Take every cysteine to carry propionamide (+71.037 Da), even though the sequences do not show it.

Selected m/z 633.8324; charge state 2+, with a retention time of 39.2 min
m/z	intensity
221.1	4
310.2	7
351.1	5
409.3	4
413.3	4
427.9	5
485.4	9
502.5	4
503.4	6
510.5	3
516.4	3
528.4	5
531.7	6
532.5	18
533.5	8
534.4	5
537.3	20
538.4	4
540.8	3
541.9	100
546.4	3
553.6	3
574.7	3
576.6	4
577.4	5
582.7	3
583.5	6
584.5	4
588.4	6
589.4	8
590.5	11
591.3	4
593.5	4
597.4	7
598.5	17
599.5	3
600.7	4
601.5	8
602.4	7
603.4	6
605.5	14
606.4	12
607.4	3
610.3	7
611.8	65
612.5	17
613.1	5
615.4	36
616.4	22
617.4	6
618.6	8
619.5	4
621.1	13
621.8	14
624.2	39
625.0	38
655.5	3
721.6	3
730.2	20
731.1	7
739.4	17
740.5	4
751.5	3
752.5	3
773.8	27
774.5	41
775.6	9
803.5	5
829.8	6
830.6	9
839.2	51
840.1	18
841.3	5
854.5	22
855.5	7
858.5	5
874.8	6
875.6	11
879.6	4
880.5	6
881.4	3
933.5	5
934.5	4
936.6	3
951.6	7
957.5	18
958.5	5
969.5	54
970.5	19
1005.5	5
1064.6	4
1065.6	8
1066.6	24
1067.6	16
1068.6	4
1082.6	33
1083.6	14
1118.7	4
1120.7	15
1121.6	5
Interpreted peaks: y9 2+ = 541.9, y8 = 969.5, b6 = 615.4, y9 = 1082.6, y7 = 854.5, y4 = 537.3, y8 13C = 970.5, b9 = 957.5, y10 2+ = 598.5, y6 = 739.4, b10 = 1120.7, y9 13C = 1083.6, y8 2+ = 485.4, y9-NH3 = 1065.6, y2 = 310.2, b6-H2O = 597.4, y7 13C = 855.5, y8-H2O = 951.6, b10 13C = 1121.6, b8 = 858.5, b9 13C = 958.5, b5 = 528.4, b4 = 413.3, y3 = 409.3, y9-H2O = 1064.6, y4 13C = 538.4, y6 13C = 740.5
Possible sequences:
  ALIDDSDKVYK | 99%
Modifications: none; Chemical formula: C56H91N13O20; Precursor error: -0.1 ppm; Share of listed intensity explained: 38%; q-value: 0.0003; Protein's organism: Clostridioides difficile; Residues the ladder does not order: none

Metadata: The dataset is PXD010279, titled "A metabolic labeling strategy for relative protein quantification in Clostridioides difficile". Species: Clostridioides difficile 630. Sample details: strain: 630Δerm; material: cells; extract: cytosolic protein fraction; medium: brain heart infusion (BHI) complex medium; time: late exponential phase; internal standard: 15N-labelled cells grown on 15N-CDCM. Digested with trypsin. Mass spectrometer LTQ Orbitrap Velos, fragmentation CID. The fragment scans are low resolution (about ±0.5 m/z).